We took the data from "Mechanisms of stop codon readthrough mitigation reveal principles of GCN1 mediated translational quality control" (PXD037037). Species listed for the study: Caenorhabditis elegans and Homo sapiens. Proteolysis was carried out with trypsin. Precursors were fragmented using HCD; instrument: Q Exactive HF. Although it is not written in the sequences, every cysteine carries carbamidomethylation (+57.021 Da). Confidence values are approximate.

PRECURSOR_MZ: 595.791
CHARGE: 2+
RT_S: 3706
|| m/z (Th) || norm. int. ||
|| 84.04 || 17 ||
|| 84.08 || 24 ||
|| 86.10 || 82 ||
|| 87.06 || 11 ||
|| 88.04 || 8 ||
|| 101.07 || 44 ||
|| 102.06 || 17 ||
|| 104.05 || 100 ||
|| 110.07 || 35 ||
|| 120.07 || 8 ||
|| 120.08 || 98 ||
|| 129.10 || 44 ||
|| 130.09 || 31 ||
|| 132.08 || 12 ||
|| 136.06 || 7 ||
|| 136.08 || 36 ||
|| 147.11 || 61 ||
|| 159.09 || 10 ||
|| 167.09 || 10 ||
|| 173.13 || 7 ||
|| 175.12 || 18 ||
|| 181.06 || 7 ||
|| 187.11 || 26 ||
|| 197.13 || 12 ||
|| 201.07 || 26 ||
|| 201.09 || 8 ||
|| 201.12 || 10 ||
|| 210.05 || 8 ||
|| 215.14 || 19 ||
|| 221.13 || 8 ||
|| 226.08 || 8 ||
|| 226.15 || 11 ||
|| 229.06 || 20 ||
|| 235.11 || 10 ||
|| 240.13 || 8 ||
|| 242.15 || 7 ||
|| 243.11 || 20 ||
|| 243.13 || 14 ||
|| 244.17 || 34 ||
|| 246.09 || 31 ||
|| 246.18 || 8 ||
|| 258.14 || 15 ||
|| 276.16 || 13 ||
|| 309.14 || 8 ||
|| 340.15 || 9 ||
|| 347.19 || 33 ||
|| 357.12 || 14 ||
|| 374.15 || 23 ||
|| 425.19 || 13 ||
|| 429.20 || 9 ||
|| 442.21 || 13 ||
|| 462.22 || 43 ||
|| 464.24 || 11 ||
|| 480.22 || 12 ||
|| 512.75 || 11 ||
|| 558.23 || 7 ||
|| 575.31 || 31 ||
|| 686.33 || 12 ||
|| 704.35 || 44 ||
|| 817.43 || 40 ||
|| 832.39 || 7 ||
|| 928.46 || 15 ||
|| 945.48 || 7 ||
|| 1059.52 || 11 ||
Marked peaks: 84.04: imm(E-18), 84.08: imm(K-17), 86.10: imm(L/I), 87.06: imm(N), 88.04: imm(D), 101.07: imm(Q), 102.06: imm(E), 104.05: imm(M), 129.10: y1-18, 130.09: y1-17, 147.11: y1, 201.09: internal AE, 215.14: internal LE-28, 229.06: b2-17, 242.15: internal QL, 243.11: internal NQ, 243.13: internal LE, 246.09: b2, 258.14: y2-18, 276.16: y2, 347.19: y3, 357.12: b3-17, 374.15: b3, 429.20: internal EIDA, 462.22: y4, 464.24: y8-18^2+, 575.31: y5, 686.33: y6-18, 704.35: y6, 817.43: y7, 928.46: y8-17, 945.48: y8, 1059.52: y9
Peptide: MNQLEIDAEK
Est. probability: 99%
Molecular formula: C49H83N13O19S
Matched intensity: 64%
Backbone bonds with an ion: 9 of 9